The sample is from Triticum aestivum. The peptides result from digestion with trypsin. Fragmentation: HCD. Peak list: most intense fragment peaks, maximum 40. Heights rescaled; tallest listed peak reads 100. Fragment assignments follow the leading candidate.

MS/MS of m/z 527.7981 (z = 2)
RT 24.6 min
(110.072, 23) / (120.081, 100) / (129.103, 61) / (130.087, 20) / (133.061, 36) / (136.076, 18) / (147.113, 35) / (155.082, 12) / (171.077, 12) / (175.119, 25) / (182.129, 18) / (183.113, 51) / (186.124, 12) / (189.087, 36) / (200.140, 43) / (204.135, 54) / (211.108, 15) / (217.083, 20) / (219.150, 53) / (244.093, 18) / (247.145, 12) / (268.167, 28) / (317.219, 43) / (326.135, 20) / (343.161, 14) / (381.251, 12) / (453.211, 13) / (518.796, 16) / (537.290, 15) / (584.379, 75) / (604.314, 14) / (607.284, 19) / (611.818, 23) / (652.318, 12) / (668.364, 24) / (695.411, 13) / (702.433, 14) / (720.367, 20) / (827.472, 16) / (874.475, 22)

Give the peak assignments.
147.113 [y1+] | 204.135 [y2+] | 317.219 [y3+] | 584.379 [y6+] | 827.472 [y8+] | 343.161 [b3+] | 129.103 [y1-H2O+] | 130.087 [y1-NH3+] | 186.124 [y2-H2O+] | 695.411 [y7-NH3+] | 211.108 [b2-NH3+] | 326.135 [b3-NH3+] | 453.211 [b4-H2O+] | 607.284 [b6-H2O+] | 720.367 [b7-H2O+] | 200.140 [a2+] | 518.796 [prec-H2O++] | 268.167 [int PGI] | 381.251 [int PGII]

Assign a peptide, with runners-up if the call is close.
QVDQPGIIGK
Probability: 0.99
Competing matches: -